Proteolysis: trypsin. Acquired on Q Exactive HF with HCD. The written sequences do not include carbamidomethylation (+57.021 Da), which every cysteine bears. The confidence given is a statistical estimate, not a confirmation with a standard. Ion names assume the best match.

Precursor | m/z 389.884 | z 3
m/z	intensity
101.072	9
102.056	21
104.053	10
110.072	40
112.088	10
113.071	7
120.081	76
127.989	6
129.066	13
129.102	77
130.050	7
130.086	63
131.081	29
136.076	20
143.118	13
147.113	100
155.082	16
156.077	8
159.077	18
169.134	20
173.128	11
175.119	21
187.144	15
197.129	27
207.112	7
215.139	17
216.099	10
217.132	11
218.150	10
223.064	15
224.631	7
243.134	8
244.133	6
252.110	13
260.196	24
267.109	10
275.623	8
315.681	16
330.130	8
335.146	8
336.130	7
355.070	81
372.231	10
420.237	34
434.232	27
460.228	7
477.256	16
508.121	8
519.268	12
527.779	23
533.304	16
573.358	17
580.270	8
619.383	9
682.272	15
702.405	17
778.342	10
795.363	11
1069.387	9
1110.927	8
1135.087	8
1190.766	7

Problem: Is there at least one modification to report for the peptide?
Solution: No modifications to list.

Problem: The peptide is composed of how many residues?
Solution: 10 residues long.

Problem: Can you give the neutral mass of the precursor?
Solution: 1166.630 Da [(m/z − 1.00728) × 3].

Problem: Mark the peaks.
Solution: 147.113 y1, 129.102 y1-H2O, 130.086 y1-NH3, 110.072 immonium H, 420.237 y7^2, 197.129 b2-H2O, 260.196 y2, 527.779 y9^2, 102.056 immonium E, 573.358 y5, 215.139 b2, 702.405 y6, 477.256 y8^2, 187.144 y3^2, 519.268 y9-NH3^2, 795.363 b7, 778.342 b7-NH3, 330.130 internal EAE

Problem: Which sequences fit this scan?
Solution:
1. ITNHEAELIK	99%

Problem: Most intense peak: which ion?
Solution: That's y1 at m/z 147.113, in other words the last residue (K), charge 1+.

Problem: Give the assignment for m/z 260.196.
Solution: m/z 260.196 is identified as y2, representing the last 2 residues (IK), charge 1+.